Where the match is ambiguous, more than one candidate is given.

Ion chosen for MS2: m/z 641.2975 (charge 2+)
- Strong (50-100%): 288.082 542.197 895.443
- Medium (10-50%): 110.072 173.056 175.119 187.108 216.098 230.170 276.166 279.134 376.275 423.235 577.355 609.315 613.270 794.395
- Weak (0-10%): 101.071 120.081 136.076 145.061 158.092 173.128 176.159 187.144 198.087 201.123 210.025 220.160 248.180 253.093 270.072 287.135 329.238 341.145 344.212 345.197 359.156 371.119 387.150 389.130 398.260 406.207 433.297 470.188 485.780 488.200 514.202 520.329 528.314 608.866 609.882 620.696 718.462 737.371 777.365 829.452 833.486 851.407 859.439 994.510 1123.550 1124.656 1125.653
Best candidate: DGDVTGQWFTR
Conf.: high, 99%
Elemental formula: C56H80N16O19; Precursor mass error: +1.5 ppm; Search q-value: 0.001; Order taken from the database: D1-G2
Assigned peaks:
imm. Q 101.071
imm. F 120.081
a2 145.061
y1-NH3 158.092
b2 173.056
internal VT-CO 173.128
y1 175.119
internal VT 201.123
b3-H2O 270.072
y2 276.166
internal TGQ 287.135
b3 288.082
a4 359.156
b4 387.150
y3-NH3 406.207
y3 423.235
b5-H2O 470.188
b5 488.200
y4 609.315
y5 737.371
y6-NH3 777.365
y6 794.395
y7 895.443
y8 994.510

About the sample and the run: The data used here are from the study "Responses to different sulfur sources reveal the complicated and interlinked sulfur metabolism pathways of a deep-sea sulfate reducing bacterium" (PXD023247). The sample comes from Oceanidesulfovibrio marinus. The sample: run type: fraction series; strain: CS1; material: cells. The protease here was trypsin. The mass spectrometer used was Q Exactive Plus, with HCD as the fragmentation method.